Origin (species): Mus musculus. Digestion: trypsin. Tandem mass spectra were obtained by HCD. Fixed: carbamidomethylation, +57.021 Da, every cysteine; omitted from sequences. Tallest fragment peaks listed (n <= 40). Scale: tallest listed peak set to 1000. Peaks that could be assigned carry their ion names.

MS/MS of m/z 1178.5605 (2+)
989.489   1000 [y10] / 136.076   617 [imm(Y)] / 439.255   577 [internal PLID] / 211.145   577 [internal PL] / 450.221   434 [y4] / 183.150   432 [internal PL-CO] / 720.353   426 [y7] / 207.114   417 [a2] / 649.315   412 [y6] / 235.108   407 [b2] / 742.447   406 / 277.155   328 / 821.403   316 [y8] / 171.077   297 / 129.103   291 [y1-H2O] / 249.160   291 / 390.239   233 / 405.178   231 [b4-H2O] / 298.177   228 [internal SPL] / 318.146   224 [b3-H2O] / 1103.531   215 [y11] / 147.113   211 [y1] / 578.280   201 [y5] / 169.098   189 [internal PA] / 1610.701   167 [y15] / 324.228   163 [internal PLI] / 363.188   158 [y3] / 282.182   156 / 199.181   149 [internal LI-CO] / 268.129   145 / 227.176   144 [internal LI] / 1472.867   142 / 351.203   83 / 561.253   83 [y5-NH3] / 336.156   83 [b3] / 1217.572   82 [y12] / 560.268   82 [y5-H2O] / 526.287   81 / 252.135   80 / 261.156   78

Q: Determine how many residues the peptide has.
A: It contains 22 residues.

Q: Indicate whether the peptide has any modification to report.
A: No.

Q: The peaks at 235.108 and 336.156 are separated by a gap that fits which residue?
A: The step is 101.048; threonine (T) has residue mass 101.048 and matches it.

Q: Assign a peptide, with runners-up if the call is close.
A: AYTSPLIDMFNNPATAAQSSEK [0.99]

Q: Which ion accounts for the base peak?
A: Identity of m/z 989.489: y10 - the last 10 residues (PATAAQSSEK), charge 1+.

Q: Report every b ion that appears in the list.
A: b2 and b3.

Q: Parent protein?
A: BAR/IMD domain-containing adapter protein 2-like 1 (Baiap2l1, Q9DBJ3), residues 292 to 313.

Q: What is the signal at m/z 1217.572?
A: That peak, m/z 1217.572, is y12: the last 12 residues (NNPATAAQSSEK), charge 1+.